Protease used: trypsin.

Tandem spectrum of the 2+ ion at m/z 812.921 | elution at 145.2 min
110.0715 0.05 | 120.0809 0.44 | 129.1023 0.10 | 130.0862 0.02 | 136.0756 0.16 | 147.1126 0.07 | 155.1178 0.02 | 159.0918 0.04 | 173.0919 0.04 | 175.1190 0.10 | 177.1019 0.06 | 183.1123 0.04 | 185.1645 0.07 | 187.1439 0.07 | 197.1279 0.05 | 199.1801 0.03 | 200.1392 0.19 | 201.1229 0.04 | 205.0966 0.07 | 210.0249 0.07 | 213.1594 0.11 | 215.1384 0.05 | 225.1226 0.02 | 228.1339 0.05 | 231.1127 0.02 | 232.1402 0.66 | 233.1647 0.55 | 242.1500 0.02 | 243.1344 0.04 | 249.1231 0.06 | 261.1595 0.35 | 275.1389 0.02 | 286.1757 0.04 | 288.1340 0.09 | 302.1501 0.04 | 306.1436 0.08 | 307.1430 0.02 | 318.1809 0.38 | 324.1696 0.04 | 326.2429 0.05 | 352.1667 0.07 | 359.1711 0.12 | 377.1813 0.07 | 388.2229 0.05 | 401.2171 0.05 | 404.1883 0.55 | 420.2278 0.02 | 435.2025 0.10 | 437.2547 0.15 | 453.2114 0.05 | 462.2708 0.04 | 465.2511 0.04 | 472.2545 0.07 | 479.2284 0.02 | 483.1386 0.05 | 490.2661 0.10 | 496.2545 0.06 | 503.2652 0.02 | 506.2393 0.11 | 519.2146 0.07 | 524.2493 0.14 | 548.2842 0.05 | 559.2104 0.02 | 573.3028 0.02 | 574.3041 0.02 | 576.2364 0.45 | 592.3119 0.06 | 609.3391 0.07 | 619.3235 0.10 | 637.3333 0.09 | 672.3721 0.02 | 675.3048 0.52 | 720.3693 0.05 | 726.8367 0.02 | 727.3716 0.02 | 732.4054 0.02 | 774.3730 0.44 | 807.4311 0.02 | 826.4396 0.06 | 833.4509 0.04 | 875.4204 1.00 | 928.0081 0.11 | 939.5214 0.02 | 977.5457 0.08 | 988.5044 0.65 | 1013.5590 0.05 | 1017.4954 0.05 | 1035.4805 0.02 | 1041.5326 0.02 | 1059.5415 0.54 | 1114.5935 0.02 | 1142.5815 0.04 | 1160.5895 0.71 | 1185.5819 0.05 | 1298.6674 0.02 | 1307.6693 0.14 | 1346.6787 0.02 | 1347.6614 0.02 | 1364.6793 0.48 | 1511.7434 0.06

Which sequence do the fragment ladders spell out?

Converting the precursor at m/z 812.921 (2+) to neutral mass gives 1623.827 Da.

We read the y series from the C-terminus, starting from water plus a proton (19.018):
y1 175.1190: +156.1012 = R
y2 232.1402: +57.0212 = G
y4 404.1883: +172.0481 = perhaps D + G (order unknown)
y5 519.2146: +115.0263 = D
y6 576.2364: +57.0218 = G
y7 675.3048: +99.0684 = V
y8 774.3730: +99.0682 = V
y9 875.4204: +101.0474 = T
y10 988.5044: +113.0840 = L/I
y11 1059.5415: +71.0371 = A
y12 1160.5895: +101.0480 = T
y14 1364.6793: +204.0898 = perhaps F + G (order unknown)
y15 1511.7434: +147.0641 = F
Gap from the last y ion to MH+: 113.09 = L/I

In the b series, reading runs from the N-terminus and begins at a proton (1.007):
b2 261.1595: +260.1522 = perhaps F + L/I (order unknown)
b3 318.1809: +57.0214 = G
b4 465.2511: +147.0702 = F
b6 637.3333: +172.0822 = perhaps A + T (order unknown)

That gives LFGFTALTVVGD<gap 172.0481>GR; these steps do not settle the rest. Mass does not tell L from I, so L stands for either.

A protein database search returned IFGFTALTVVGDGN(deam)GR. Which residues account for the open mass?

GN(deam) weighs 172.048, for the gap of 172.0481.
Whole peptide: calculated 1623.826 Da, measured 1623.827.

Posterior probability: 99%
Interpreted peaks: {"175.1190": "y1 +R", "232.1402": "y2 +G", "404.1883": "y4 +GN(deam)", "519.2146": "y5 +D", "576.2364": "y6 +G", "675.3048": "y7 +V", "774.3730": "y8 +V", "875.4204": "y9 +T", "988.5044": "y10 +L", "1059.5415": "y11 +A", "1160.5895": "y12 +T", "1364.6793": "y14 +GF", "1511.7434": "y15 +F", "261.1595": "b2 +IF", "318.1809": "b3 +G", "465.2511": "b4 +F", "637.3333": "b6 +TA", "559.2104": "y6-17", "1041.5326": "y11-18", "1142.5815": "y12-18", "1346.6787": "y14-18", "1347.6614": "y14-17", "548.2842": "b5-18", "619.3235": "b6-18", "732.4054": "b7-18", "833.4509": "b8-18", "233.1647": "a2", "437.2547": "a4", "609.3391": "a6", "173.0919": "TA internal", "177.1019": "FG-28 internal", "183.1123": "TV-18 internal", "187.1439": "LT-28 internal", "197.1279": "LT-18 internal", "201.1229": "TV internal", "205.0966": "FG internal", "215.1384": "LT internal", "231.1127": "FT-18 internal", "249.1231": "FT internal", "286.1757": "TAL internal", "288.1340": "GFT-18 internal", "306.1436": "GFT internal", "352.1667": "FGF internal", "377.1813": "GFTA internal", "453.2114": "FGFT internal", "120.0809": "immonium F"}